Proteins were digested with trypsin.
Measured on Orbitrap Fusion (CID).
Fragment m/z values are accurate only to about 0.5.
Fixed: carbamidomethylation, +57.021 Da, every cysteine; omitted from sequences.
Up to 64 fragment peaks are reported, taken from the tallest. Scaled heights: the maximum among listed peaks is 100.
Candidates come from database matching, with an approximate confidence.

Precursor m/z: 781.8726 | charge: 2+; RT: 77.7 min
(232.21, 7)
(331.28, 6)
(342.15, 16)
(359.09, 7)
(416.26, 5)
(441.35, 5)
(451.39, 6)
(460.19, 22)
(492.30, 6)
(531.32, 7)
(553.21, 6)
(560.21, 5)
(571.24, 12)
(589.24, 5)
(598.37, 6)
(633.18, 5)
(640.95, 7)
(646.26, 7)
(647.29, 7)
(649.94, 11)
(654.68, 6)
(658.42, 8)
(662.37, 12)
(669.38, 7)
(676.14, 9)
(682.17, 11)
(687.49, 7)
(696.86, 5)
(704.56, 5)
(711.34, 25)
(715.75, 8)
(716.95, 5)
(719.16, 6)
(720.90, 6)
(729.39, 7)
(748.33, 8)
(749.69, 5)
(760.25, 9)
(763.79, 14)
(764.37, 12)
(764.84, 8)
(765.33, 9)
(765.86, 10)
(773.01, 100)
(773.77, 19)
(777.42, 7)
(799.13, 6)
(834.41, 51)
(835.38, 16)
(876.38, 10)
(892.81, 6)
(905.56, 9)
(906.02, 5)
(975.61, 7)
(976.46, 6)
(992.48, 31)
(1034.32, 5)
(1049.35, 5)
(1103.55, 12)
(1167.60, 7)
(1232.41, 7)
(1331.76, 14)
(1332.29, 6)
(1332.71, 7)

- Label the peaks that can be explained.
  * 232.21 = y2
* 331.28 = y3
* 460.19 = y4
* 531.32 = y5
* 662.37 = y6
* 777.42 = y7
* 834.41 = y8
* 905.56 = y9
* 992.48 = y10
* 571.24 = b6
* 658.42 = b7
* 729.39 = b8
* 1103.55 = b12
* 1331.76 = b14
* 711.34 = b8-H2O
* 773.01 = parent-H2O++
* 835.38 = y8 M+1

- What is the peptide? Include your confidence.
  SAVEALSAGDMAEVGR
Confidence: very strong

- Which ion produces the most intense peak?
  m/z: 773.01 | Ion: parent-H2O++ | Description: the whole peptide after loss of water

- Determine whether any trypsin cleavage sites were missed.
  No missed cleavages.